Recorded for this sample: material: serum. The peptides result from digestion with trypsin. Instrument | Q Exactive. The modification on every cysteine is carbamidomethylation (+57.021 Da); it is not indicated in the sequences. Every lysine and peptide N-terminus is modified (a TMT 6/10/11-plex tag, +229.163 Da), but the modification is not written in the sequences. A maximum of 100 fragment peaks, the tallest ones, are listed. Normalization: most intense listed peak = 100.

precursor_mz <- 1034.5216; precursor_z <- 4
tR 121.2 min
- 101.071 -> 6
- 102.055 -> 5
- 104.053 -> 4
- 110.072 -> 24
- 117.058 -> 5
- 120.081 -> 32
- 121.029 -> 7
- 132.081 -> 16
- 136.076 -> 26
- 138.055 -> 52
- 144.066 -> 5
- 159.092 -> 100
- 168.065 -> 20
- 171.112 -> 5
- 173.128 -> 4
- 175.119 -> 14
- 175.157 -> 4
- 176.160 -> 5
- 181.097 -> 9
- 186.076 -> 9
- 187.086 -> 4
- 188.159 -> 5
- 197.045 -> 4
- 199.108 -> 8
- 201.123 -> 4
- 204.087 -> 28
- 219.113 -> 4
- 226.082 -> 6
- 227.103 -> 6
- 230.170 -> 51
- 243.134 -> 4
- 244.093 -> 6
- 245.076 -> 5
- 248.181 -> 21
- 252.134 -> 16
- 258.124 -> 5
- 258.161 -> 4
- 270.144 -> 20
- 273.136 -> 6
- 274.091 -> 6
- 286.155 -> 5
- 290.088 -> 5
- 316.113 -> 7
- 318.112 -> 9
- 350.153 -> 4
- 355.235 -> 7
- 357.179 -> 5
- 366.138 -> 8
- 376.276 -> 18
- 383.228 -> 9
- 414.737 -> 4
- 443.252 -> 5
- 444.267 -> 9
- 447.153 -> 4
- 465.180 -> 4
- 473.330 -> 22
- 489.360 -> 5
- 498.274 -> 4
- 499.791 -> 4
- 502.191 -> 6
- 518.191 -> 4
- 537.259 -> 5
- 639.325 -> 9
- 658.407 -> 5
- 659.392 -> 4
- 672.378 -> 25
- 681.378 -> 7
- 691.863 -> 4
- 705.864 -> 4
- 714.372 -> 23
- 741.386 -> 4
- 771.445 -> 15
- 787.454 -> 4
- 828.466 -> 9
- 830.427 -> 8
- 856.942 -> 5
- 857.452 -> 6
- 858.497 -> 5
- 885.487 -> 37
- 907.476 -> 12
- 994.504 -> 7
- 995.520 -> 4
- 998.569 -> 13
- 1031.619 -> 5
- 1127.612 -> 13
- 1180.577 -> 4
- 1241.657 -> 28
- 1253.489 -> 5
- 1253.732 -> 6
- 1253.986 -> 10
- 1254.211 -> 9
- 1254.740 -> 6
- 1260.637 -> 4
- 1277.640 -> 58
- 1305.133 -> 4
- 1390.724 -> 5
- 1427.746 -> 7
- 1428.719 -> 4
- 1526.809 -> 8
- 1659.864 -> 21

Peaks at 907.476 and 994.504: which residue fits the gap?
With a residue mass of 87.032, serine (S) matches the gap of 87.028.

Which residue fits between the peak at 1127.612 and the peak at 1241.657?
gap=114.045; residue=asparagine (N); residue mass=114.043

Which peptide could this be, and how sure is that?
VDLDVGGLENWVWAEDMAFVPTAIPWSPEHQIQR
Assignment confidence: 0.99

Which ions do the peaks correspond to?
imm Q = 101.071 | imm E = 102.055 | imm M = 104.053 | imm H = 110.072 | imm F = 120.081 | imm W = 159.092 | internal-GL = 171.112 | y1 = 175.119 | internal-PT-H2O = 181.097 | internal-PT = 199.108 | internal-AF = 219.113 | internal-EN-H2O = 226.082 | internal-PE = 227.103 | intact tag = 230.170 | internal-LE = 243.134 | internal-EN = 244.093 | internal-ED = 245.076 | internal-PTA-H2O = 252.134 | internal-WA = 258.124 | internal-PTA = 270.144 | y2-NH3 = 286.155 | internal-AED = 316.113 | internal-DMA = 318.112 | internal-MAF = 350.153 | internal-LEN = 357.179 | internal-PTAI = 383.228 | b2 = 444.267 | internal-AEDM = 447.153 | internal-DMAF = 465.180 | internal-WAED = 502.191 | y10^2 = 639.325 | b4 = 672.378 | y5 = 681.378 | b5 = 771.445 | b6 = 828.466 | y14^2 = 830.427 | b7 = 885.487 | y7 = 907.476 | y8 = 994.504 | b8 = 998.569 | b9 = 1127.612 | y9 = 1180.577 | b10 = 1241.657 | y10 = 1277.640 | y22^2 = 1305.133 | y11 = 1390.724 | b11 = 1427.746 | b12 = 1526.809 | y14 = 1659.864

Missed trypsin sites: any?
Zero.